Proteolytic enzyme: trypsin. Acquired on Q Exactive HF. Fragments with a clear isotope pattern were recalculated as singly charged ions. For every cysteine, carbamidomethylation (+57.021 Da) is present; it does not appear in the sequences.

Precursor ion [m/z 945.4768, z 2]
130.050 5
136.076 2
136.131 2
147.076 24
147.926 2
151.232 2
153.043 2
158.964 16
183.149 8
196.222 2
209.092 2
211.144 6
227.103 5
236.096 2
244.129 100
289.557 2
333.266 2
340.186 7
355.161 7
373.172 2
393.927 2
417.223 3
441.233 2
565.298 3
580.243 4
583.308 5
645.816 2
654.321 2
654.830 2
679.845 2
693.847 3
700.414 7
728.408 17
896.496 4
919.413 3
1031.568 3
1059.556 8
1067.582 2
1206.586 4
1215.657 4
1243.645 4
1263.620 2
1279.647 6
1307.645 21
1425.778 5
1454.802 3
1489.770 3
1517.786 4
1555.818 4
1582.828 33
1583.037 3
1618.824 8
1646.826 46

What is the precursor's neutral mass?
Multiplying (m/z − 1.00728) by 2 gives a neutral mass of 1888.939 Da.

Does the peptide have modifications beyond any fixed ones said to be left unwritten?
Reportable modification: yes; oxidation on M10.

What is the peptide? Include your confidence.
YPRPTLPAYM[Oxidation]TPIEPQ
Probability correct: 0.99

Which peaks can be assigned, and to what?
mz,ion
244.129,y2
1646.826,b14
1582.828,b14-CH4SO
147.076,y1
1307.645,b11
728.408,b6
183.149,internal LP-CO
1059.556,b9
1618.824,a14
340.186,internal PIE
700.414,a6
355.161,y3-H2O
1279.647,a11
211.144,internal LP
583.308,y5
130.050,y1-NH3
227.103,y2-NH3
580.243,internal PAYM[Oxidation]T
1243.645,b11-CH4SO
1517.786,b13
1206.586,b10
896.496,b8
693.847,b12-H2O^2
1031.568,a9
417.223,b3
565.298,y5-H2O
373.172,y3
441.233,internal TPIE
136.076,Y immonium
645.816,b11-NH3^2
654.321,b11^2

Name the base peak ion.
At m/z 244.129 the ion is y2, which denotes the last 2 residues (PQ), charge 1+.

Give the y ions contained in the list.
y1, y2, y3 and y5.

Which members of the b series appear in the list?
b3, b6, b8, b9, b10, b11, b13 and b14.

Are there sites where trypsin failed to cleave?
None were missed.